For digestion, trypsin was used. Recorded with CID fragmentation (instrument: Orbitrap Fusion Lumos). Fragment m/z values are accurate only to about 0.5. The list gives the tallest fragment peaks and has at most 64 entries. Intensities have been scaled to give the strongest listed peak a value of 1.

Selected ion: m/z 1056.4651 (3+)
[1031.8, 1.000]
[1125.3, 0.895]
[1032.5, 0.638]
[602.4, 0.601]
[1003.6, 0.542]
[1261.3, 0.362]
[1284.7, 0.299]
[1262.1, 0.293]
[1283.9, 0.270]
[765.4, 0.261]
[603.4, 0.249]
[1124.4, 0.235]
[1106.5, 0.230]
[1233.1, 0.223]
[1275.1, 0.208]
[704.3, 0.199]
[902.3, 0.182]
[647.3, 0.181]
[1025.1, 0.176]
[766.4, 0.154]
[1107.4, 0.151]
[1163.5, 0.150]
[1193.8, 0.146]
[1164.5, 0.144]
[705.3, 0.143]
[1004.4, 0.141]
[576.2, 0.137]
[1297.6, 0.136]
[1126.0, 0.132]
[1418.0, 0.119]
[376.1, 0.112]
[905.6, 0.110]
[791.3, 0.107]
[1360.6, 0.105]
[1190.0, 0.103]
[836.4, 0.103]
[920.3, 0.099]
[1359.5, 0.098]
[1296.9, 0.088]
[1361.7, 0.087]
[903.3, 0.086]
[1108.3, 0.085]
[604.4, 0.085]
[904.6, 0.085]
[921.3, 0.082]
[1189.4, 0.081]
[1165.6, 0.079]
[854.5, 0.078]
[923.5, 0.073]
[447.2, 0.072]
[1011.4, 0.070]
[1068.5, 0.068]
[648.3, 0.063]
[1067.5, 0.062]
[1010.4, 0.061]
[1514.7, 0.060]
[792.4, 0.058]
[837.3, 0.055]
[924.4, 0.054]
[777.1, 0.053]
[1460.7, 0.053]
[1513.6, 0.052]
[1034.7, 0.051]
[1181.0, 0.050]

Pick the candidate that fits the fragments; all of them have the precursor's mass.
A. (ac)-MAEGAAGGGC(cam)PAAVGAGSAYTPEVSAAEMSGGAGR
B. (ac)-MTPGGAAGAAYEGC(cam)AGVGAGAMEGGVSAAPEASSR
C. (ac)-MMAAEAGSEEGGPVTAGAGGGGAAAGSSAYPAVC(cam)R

Pick C, (ac)-MMAAEAGSEEGGPVTAGAGGGGAAAGSSAYPAVC(cam)R. Matched b and y ions per candidate: 3 for A, 2 for B and 25 for C.

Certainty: firm
Annotated peaks: 1031.8: y24 2+, 602.4: y5, 1261.3: y29 2+, 1283.9: b30 2+, 765.4: y6, 603.4: y5 isotope, 1124.4: y26 2+, 1106.5: b11, 704.3: b7, 902.3: b9-H2O, 647.3: b6, 766.4: y6 isotope, 1107.4: b11 isotope, 1163.5: b12, 576.2: b5, 376.1: b3, 791.3: b8, 836.4: y7, 920.3: b9, 1359.5: b14, 1296.9: y30 2+, 903.3: b9-H2O isotope, 1189.4: y27 2+, 854.5: y20 2+, 923.5: y8, 447.2: b4, 648.3: b6 isotope, 1067.5: y10, 1010.4: y9, 1514.7: b16-NH3, 792.4: b8 isotope, 837.3: y7 isotope, 924.4: y8 isotope, 1460.7: b15